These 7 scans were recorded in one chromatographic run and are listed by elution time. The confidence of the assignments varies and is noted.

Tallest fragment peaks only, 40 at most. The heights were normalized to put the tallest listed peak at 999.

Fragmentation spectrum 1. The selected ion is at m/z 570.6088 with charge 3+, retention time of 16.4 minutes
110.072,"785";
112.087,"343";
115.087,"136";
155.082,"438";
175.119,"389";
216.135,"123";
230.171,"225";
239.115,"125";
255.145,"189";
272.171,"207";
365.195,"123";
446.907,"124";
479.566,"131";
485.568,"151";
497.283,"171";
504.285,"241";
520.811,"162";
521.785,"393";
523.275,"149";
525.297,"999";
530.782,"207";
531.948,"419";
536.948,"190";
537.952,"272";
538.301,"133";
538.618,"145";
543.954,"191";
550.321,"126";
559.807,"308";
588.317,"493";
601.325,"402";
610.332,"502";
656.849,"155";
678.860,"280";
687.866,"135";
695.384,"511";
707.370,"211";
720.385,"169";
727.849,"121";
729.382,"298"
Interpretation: [+229.1629]-WS[+79.9663]PEATQPVETR - very likely or [+229.1629]-WSPEAT[+79.9663]QPVETR - long shot
The doubt is over which residue is modified.
Theoretical neutral mass: 1708.8025 Da; Precursor mass error: +1.2 ppm
Explained peaks (top candidate):
110.072,"785" "?";
112.087,"343" "Imm-R-NH3";
115.087,"136" "?";
155.082,"438" "?";
175.119,"389" "y1";
216.135,"123" "?";
230.171,"225" "?";
239.115,"125" "?";
255.145,"189" "?";
272.171,"207" "?";
365.195,"123" "y6 2+";
446.907,"124" "?";
479.566,"131" "?";
485.568,"151" "?";
497.283,"171" "?";
504.285,"241" "?";
520.811,"162" "?";
521.785,"393" "?";
523.275,"149" "?";
525.297,"999" "?";
530.782,"207" "?";
531.948,"419" "?";
536.948,"190" "?";
537.952,"272" "?";
538.301,"133" "?";
538.618,"145" "?";
543.954,"191" "?";
550.321,"126" "?";
559.807,"308" "?";
588.317,"493" "?";
601.325,"402" "y5";
610.332,"502" "?";
656.849,"155" "?";
678.860,"280" "?";
687.866,"135" "?";
695.384,"511" "?";
707.370,"211" "?";
720.385,"169" "?";
727.849,"121" "?";
729.382,"298" "y6"

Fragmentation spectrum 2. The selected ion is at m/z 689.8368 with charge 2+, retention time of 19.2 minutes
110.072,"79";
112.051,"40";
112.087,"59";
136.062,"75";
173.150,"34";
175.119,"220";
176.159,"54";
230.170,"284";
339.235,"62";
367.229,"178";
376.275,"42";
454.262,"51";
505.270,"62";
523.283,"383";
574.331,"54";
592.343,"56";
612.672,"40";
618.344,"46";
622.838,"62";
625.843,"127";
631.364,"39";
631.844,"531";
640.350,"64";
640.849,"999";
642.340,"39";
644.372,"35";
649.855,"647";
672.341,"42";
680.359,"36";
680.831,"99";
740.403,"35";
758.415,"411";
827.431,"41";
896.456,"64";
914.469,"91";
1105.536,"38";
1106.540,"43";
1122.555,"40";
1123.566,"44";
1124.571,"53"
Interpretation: [+229.1629]-HSS[+79.9663]PSGTVAAR - near certain
Theoretical neutral mass: 1377.6605 Da; Precursor mass error: -1.0 ppm; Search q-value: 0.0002
Explained peaks:
110.072,"79" "Imm-H";
112.051,"40" "?";
112.087,"59" "Imm-R-NH3";
136.062,"75" "?";
173.150,"34" "?";
175.119,"220" "y1";
176.159,"54" "?";
230.170,"284" "cleaved tag";
339.235,"62" "a1";
367.229,"178" "b1";
376.275,"42" "?";
454.262,"51" "b2";
505.270,"62" "?";
523.283,"383" "b3-H3PO4";
574.331,"54" "y6";
592.343,"56" "?";
612.672,"40" "?";
618.344,"46" "?";
622.838,"62" "?";
625.843,"127" "?";
631.364,"39" "?";
631.844,"531" "?";
640.350,"64" "?";
640.849,"999" "p-H3PO4 2+";
642.340,"39" "?";
644.372,"35" "?";
649.855,"647" "?";
672.341,"42" "?";
680.359,"36" "?";
680.831,"99" "p-H2O 2+";
740.403,"35" "y8-H2O";
758.415,"411" "y8";
827.431,"41" "y9-H3PO4";
896.456,"64" "?";
914.469,"91" "y10-H3PO4";
1105.536,"38" "?";
1106.540,"43" "?";
1122.555,"40" "?";
1123.566,"44" "?";
1124.571,"53" "?"

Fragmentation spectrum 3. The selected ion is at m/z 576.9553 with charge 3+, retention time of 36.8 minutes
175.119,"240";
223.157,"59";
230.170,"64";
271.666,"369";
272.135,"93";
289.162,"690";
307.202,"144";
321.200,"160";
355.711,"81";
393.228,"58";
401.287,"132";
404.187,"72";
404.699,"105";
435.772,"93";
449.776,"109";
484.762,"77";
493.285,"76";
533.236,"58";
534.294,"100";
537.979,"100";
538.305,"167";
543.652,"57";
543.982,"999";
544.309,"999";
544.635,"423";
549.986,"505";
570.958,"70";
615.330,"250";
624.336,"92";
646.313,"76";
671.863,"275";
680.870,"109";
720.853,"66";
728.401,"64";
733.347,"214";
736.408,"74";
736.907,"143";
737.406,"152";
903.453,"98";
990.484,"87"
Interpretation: [+229.1629]-RSS[+79.9663]VSGISLEDNR - likely or [+229.1629]-RS[+79.9663]SVSGISLEDNR - long shot
The doubt is over which residue is modified.
Explained peaks (top candidate):
175.119,"240" "y1";
223.157,"59" "?";
230.170,"64" "cleaved tag";
271.666,"369" "b3-H3PO4 2+";
272.135,"93" "y2-NH3";
289.162,"690" "y2";
307.202,"144" "?";
321.200,"160" "b4-H3PO4 2+";
355.711,"81" "?";
393.228,"58" "b6-H3PO4 2+";
401.287,"132" "?";
404.187,"72" "y3";
404.699,"105" "b5-H2O 2+";
435.772,"93" "?";
449.776,"109" "?";
484.762,"77" "?";
493.285,"76" "b8-H3PO4 2+";
533.236,"58" "y4";
534.294,"100" "?";
537.979,"100" "?";
538.305,"167" "?";
543.652,"57" "?";
543.982,"999" "?";
544.309,"999" "?";
544.635,"423" "?";
549.986,"505" "?";
570.958,"70" "?";
615.330,"250" "?";
624.336,"92" "?";
646.313,"76" "y5";
671.863,"275" "b11-H3PO4 2+";
680.870,"109" "?";
720.853,"66" "b11 2+";
728.401,"64" "?";
733.347,"214" "y6";
736.408,"74" "?";
736.907,"143" "?";
737.406,"152" "?";
903.453,"98" "y8";
990.484,"87" "y9"

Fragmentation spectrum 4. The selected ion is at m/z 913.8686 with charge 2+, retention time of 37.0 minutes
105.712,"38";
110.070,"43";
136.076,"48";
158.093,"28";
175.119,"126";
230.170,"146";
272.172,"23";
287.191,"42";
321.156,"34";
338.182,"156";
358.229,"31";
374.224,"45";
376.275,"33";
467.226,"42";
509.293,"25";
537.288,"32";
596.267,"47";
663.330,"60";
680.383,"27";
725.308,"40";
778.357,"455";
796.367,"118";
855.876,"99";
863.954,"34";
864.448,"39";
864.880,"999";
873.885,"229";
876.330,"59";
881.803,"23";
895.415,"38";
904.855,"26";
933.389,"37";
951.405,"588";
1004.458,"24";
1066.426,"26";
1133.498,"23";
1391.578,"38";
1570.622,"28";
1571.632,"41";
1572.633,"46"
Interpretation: [+229.1629]-GSYGS[+79.9663]DPEEEEYR - near certain
Theoretical neutral mass: 1825.7247 Da; Precursor mass error: -1.1 ppm; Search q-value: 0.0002
Explained peaks:
105.712,"38" "?";
110.070,"43" "?";
136.076,"48" "Imm-Y";
158.093,"28" "y1-NH3";
175.119,"126" "y1";
230.170,"146" "cleaved tag";
272.172,"23" "?";
287.191,"42" "b1";
321.156,"34" "y2-NH3";
338.182,"156" "y2";
358.229,"31" "?";
374.224,"45" "b2";
376.275,"33" "?";
467.226,"42" "y3";
509.293,"25" "a3";
537.288,"32" "b3";
596.267,"47" "y4";
663.330,"60" "b5-H3PO4";
680.383,"27" "?";
725.308,"40" "y5";
778.357,"455" "b6-H3PO4";
796.367,"118" "?";
855.876,"99" "?";
863.954,"34" "?";
864.448,"39" "?";
864.880,"999" "p-H3PO4 2+";
873.885,"229" "?";
876.330,"59" "b6";
881.803,"23" "?";
895.415,"38" "?";
904.855,"26" "?";
933.389,"37" "y7-H2O";
951.405,"588" "y7";
1004.458,"24" "b8-H3PO4";
1066.426,"26" "y8";
1133.498,"23" "b9-H3PO4";
1391.578,"38" "b11-H3PO4";
1570.622,"28" "?";
1571.632,"41" "?";
1572.633,"46" "?"

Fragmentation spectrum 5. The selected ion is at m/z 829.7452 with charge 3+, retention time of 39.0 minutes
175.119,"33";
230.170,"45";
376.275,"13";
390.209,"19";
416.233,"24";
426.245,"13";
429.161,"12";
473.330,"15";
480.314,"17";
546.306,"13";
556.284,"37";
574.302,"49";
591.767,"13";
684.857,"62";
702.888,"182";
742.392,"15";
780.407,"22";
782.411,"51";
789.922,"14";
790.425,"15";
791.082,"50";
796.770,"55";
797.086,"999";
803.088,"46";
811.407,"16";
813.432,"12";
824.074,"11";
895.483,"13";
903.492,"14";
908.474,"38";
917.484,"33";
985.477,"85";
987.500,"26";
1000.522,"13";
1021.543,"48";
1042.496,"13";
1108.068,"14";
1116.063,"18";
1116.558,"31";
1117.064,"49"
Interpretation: [+229.1629]-GEGTPAAGDGLGRPLGPTPS[+79.9663]QSR - very likely
Theoretical neutral mass: 2486.2118 Da; Precursor mass error: +0.8 ppm; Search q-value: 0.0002
Explained peaks:
175.119,"33" "y1";
230.170,"45" "cleaved tag";
376.275,"13" "?";
390.209,"19" "y3";
416.233,"24" "b2";
426.245,"13" "?";
429.161,"12" "?";
473.330,"15" "?";
480.314,"17" "?";
546.306,"13" "a4";
556.284,"37" "?";
574.302,"49" "b4";
591.767,"13" "?";
684.857,"62" "b13 2+";
702.888,"182" "y14-H3PO4 2+";
742.392,"15" "b6";
780.407,"22" "?";
782.411,"51" "?";
789.922,"14" "b15 2+";
790.425,"15" "b15 2+ 13C";
791.082,"50" "?";
796.770,"55" "?";
797.086,"999" "p-H3PO4 3+";
803.088,"46" "?";
811.407,"16" "y8-H3PO4";
813.432,"12" "b7";
824.074,"11" "p-NH3 3+";
895.483,"13" "?";
903.492,"14" "?";
908.474,"38" "b18-H2O 2+";
917.484,"33" "b18 2+";
985.477,"85" "b9";
987.500,"26" "?";
1000.522,"13" "b20-H3PO4 2+";
1021.543,"48" "y10-H3PO4";
1042.496,"13" "b10";
1108.068,"14" "b22-H3PO4 2+";
1116.063,"18" "?";
1116.558,"31" "?";
1117.064,"49" "?"

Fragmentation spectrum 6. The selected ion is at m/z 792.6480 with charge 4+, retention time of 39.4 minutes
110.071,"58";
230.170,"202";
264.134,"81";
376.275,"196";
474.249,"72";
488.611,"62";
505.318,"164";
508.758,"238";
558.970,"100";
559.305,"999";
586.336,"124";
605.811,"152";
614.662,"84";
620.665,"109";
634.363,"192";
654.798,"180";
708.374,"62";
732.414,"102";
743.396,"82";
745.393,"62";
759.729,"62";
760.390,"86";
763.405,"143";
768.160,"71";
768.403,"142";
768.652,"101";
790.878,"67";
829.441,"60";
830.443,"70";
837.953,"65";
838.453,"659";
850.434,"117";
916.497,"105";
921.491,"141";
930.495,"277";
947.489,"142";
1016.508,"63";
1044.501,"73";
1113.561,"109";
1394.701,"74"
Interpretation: [+229.1629]-RNEAFVC[+57.0215]K[+229.1629]PDPSPPS[+79.9663]PSEEEK[+229.1629] - near certain
Theoretical neutral mass: 3166.5615 Da; Precursor mass error: +0.5 ppm; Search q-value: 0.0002
Explained peaks:
110.071,"58" "?";
230.170,"202" "cleaved tag";
264.134,"81" "?";
376.275,"196" "y1";
474.249,"72" "y6 2+";
488.611,"62" "b8 3+";
505.318,"164" "y2";
508.758,"238" "y7-H3PO4 2+";
558.970,"100" "?";
559.305,"999" "b10 3+";
586.336,"124" "?";
605.811,"152" "y9-H3PO4 2+";
614.662,"84" "?";
620.665,"109" "b12 3+";
634.363,"192" "y3";
654.798,"180" "y9 2+";
708.374,"62" "?";
732.414,"102" "b8 2+";
743.396,"82" "?";
745.393,"62" "y4-H2O";
759.729,"62" "?";
760.390,"86" "?";
763.405,"143" "y4";
768.160,"71" "p-H3PO4 4+";
768.403,"142" "?";
768.652,"101" "?";
790.878,"67" "?";
829.441,"60" "?";
830.443,"70" "b5-NH3";
837.953,"65" "?";
838.453,"659" "b10 2+";
850.434,"117" "y5";
916.497,"105" "?";
921.491,"141" "b12-H2O 2+";
930.495,"277" "b12 2+";
947.489,"142" "y6";
1016.508,"63" "y7-H3PO4";
1044.501,"73" "?";
1113.561,"109" "y8-H3PO4";
1394.701,"74" "y11-H3PO4"

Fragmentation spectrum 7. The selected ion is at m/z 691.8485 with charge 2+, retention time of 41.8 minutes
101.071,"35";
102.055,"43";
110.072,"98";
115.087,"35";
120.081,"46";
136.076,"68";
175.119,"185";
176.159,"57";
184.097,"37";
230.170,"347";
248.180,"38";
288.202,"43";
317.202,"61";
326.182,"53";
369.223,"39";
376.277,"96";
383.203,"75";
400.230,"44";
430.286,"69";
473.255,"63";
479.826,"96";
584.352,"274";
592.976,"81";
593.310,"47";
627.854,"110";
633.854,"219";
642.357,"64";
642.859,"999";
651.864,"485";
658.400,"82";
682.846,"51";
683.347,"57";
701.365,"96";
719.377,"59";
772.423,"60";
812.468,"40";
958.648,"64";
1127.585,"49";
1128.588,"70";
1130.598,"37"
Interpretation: [+229.1629]-SSS[+79.9663]LDALGPAR - toss-up or [+229.1629]-SS[+79.9663]SLDALGPAR - long shot
The doubt is over which residue is modified.
Explained peaks (top candidate):
101.071,"35" "?";
102.055,"43" "?";
110.072,"98" "?";
115.087,"35" "?";
120.081,"46" "?";
136.076,"68" "?";
175.119,"185" "y1";
176.159,"57" "?";
184.097,"37" "?";
230.170,"347" "cleaved tag";
248.180,"38" "?";
288.202,"43" "?";
317.202,"61" "b1";
326.182,"53" "y3-NH3";
369.223,"39" "?";
376.277,"96" "?";
383.203,"75" "y4-NH3";
400.230,"44" "y4";
430.286,"69" "?";
473.255,"63" "b3-H3PO4";
479.826,"96" "?";
584.352,"274" "y6";
592.976,"81" "?";
593.310,"47" "?";
627.854,"110" "?";
633.854,"219" "?";
642.357,"64" "?";
642.859,"999" "p-H3PO4 2+";
651.864,"485" "?";
658.400,"82" "?";
682.846,"51" "p-H2O 2+";
683.347,"57" "p-H2O 2+ 13C";
701.365,"96" "b5-H3PO4";
719.377,"59" "?";
772.423,"60" "?";
812.468,"40" "y8";
958.648,"64" "?";
1127.585,"49" "?";
1128.588,"70" "?";
1130.598,"37" "?"

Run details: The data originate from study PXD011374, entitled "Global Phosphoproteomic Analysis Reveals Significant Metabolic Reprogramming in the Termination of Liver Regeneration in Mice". The sample was sourced from Mus musculus. The study maps protein phosphorylation in mouse liver at day 5 after partial hepatectomy, the termination phase of liver regeneration. It compares this with control liver. Samples were TMT-labelled and pooled, fractionated by high-pH reverse-phase chromatography, and phosphopeptides were enriched before LC-MS/MS. Recorded for this sample: material: liver; extract: phosphopeptides (IMAC enrichment). Enzymatic digestion was performed using trypsin. Setup: Q Exactive Plus, HCD.